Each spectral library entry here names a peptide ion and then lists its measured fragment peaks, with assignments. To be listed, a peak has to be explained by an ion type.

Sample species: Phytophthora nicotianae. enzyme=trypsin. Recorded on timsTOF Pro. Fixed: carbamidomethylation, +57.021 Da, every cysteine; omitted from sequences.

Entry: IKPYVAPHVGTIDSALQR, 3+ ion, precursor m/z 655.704
1965.098:459 parent;
1852.010:60 y17;
1723.920:1000 y16;
1463.803:58 y14;
1364.738:24 y13;
1293.705:51 y12;
1059.586:21 y10;
960.522:43 y9;
813.939:29 y15 2+;
689.365:24 y6;
574.336:13 y5;
503.310:12 b9 2+
Probability: 0.99